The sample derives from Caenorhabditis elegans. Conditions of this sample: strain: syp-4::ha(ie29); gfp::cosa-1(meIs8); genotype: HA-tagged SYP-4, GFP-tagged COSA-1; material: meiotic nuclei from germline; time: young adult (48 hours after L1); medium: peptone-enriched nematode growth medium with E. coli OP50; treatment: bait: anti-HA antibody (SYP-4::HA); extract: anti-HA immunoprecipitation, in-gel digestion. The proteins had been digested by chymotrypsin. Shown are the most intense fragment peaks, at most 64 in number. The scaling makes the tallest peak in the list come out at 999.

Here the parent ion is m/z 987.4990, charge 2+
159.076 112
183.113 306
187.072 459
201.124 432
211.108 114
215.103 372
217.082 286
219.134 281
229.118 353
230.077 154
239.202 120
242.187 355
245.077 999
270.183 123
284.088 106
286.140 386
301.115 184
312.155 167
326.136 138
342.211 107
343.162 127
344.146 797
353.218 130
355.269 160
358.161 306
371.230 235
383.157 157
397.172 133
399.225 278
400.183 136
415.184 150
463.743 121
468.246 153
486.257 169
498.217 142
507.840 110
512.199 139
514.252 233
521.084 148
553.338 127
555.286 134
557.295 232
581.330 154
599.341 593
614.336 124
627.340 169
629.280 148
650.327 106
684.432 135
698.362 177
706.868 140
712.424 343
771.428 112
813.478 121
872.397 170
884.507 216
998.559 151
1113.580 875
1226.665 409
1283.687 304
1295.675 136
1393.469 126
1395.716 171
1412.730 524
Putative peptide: IKIEDITANDLGEVDEVT
Assignment confidence: 99%
Other possibilities: none
Formula: C84H140N20O34 | Calculated monoisotopic mass: 1972.9841 Da | Mass error: -0.3 ppm | Matched intensity: 55% | Observed mass: 1972.983 Da | Termini: one end was not made by the enzyme | Order not shown by the fragments: I1-K2, E4-D5, V14-E16, V17-T18
Interpreted peaks: b10 (1113.580), internal-EVD (344.146), b5 (599.341), b13 (1412.730), y2-H2O (201.124), b11 (1226.665), internal-DLG (286.140), b2 (242.187), b6 (712.424), internal-IED (358.161), b12 (1283.687), y2 (219.134), internal-LGEV (399.225), internal-KIE (371.230), b10^2+ (557.295), b8 (884.507), internal-AND (301.115), internal-KIED (486.257), b3 (355.269), b5-H2O (581.330), b9 (998.559), internal-DLGE (415.184), b13^2+ (706.868), internal-EVD-H2O (326.136), internal-NDLG (400.183), a6 (684.432), internal-KIE-H2O (353.218), internal-NDL (343.162), b7 (813.478)